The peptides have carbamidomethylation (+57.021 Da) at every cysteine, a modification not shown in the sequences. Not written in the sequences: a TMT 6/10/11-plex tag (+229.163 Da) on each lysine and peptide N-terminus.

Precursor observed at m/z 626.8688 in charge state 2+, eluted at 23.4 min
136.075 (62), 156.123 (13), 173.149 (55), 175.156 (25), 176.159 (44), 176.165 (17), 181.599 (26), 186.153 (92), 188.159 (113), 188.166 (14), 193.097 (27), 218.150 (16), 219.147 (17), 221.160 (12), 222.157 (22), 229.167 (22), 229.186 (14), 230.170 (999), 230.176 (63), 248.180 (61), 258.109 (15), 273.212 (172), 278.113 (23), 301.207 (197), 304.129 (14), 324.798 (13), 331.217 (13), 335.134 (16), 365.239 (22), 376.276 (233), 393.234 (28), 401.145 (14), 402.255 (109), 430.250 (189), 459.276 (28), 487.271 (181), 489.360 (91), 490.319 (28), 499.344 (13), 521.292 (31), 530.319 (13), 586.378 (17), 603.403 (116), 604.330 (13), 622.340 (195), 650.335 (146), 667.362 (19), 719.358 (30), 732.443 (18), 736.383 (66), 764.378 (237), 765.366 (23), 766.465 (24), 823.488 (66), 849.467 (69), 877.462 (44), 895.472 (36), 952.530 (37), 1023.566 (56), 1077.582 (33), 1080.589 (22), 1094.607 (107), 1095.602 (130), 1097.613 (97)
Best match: AEGYNLK (99%)
PTMs: only the fixed ones; Chemical formula: C51[13C]8H95N11[15N]2O16; Calculated mass: 1251.7229 Da; Matched intensity: 70%; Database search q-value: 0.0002; Protein's organism: Rattus norvegicus; Order taken from the database: none
Peak assignments: y1 = 376.28 | y2 = 489.36 | y3 = 603.40 | y4 = 766.47 | y5 = 823.49 | y6 = 952.53 | b1 = 301.21 | b2 = 430.25 | b3 = 487.27 | b4 = 650.34 | b5 = 764.38 | b6 = 877.46 | y3-NH3 = 586.38 | a1 = 273.21 | a2 = 402.26 | a3 = 459.28 | a4 = 622.34 | a5 = 736.38 | a6 = 849.47 | internal YN = 278.11 | internal GYN = 335.13 | Imm-Y = 136.08 | intact tag = 230.17

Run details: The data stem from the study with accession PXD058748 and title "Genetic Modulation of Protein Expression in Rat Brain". Origin (species): Rattus norvegicus. Sample conditions: material: whole brain. The digest was prepared with trypsin. Tandem mass spectra were obtained on Orbitrap Fusion by means of HCD fragmentation.